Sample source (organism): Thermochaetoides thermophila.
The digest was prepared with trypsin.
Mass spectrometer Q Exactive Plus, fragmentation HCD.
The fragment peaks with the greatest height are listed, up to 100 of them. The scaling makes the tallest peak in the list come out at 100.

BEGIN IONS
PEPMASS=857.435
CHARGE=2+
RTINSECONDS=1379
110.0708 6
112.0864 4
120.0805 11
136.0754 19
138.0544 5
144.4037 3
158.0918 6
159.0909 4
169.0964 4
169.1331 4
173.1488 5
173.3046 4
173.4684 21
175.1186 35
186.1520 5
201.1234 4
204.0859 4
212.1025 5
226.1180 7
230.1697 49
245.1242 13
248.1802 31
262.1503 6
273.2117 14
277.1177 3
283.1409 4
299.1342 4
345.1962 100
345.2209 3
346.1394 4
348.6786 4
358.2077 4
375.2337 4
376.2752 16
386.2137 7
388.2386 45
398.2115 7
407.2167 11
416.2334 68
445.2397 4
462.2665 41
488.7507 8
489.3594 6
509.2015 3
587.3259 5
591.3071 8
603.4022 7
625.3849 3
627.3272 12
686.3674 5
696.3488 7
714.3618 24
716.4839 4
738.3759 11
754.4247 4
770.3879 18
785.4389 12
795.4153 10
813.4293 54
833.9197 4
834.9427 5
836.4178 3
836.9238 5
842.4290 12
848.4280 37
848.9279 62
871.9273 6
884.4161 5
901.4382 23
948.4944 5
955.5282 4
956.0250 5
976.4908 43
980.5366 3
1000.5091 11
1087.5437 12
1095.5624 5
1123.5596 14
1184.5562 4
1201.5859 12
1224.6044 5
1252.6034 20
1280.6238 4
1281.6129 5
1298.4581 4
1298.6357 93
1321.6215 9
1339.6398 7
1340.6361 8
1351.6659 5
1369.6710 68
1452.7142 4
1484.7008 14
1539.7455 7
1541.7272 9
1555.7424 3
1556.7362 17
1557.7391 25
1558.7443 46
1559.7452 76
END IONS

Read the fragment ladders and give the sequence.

Precursor record: m/z 857.435 | charge 2+ | neutral mass 1712.855 Da.

y series read C-terminus first; origin at water plus a proton (19.018):
y1 175.1186: +156.1008 = R
y2 262.1503: +87.0317 = S
y3 375.2337: +113.0834 = L/I
y4 462.2665: +87.0328 = S
y5 591.3071: +129.0406 = E
y6 738.3759: +147.0688 = F
y7 901.4382: +163.0623 = Y
y8 1000.5091: +99.0709 = V
y9 1087.5437: +87.0346 = S
y10 1201.5859: +114.0422 = N
y11 1298.6357: +97.0498 = P
y12 1369.6710: +71.0353 = A
Step from the final y ion to the whole peptide (MH+): 344.19 = D with the terminal +229.16

b series from the N-terminal end, starting value H+ (1.007):
b1 345.1962: +344.1889 = D with the terminal +229.16
b2 416.2334: +71.0372 = A
b4 627.3272: +211.0938 = possibly N + P (order not shown)
b5 714.3618: +87.0346 = S
b6 813.4293: +99.0675 = V
b7 976.4908: +163.0615 = Y
b8 1123.5596: +147.0688 = F
b9 1252.6034: +129.0438 = E
b10 1339.6398: +87.0364 = S
b11 1452.7142: +113.0744 = L/I
b12 1539.7455: +87.0313 = S
Taking water and the last b ion from MH+ leaves 156.11 = R

Answer: the peptide is [+229.1629]-DAPNSVYFESLSR, with calculated mass 1712.857 Da. These steps cannot tell L from I.

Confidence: 99%
Marked peaks:
- 112.0864: Imm-R-NH3
- 120.0805: Imm-F
- 136.0754: Imm-Y
- 158.0918: y1-NH3
- 169.0964: int(AP)
- 175.1186: y1
- 201.1234: int(SL)
- 212.1025: int(PN)
- 230.1697: tag ion
- 245.1242: y2-NH3
- 262.1503: y2
- 277.1177: int(FE)
- 283.1409: int(APN)
- 299.1342: int(PNS)
- 345.1962: b1
- 358.2077: y3-NH3
- 375.2337: y3
- 388.2386: a2
- 416.2334: b2
- 445.2397: y4-NH3
- 462.2665: y4
- 591.3071: y5
- 627.3272: b4
- 686.3674: a5
- 696.3488: b5-H2O
- 714.3618: b5
- 738.3759: y6
- 785.4389: a6
- 795.4153: b6-H2O
- 813.4293: b6
- 848.4280: precursor-H2O++
- 848.9279: precursor-NH3++
- 884.4161: y7-NH3
- 901.4382: y7
- 948.4944: a7
- 976.4908: b7
- 1000.5091: y8
- 1087.5437: y9
- 1095.5624: a8
- 1123.5596: b8
- 1184.5562: y10-NH3
- 1201.5859: y10
- 1224.6044: a9
- 1252.6034: b9
- 1280.6238: y11-H2O
- 1281.6129: y11-NH3
- 1298.6357: y11
- 1321.6215: b10-H2O
- 1339.6398: b10
- 1340.6361: b10 iso1
- 1351.6659: y12-H2O
- 1369.6710: y12
- 1452.7142: b11
- 1539.7455: b12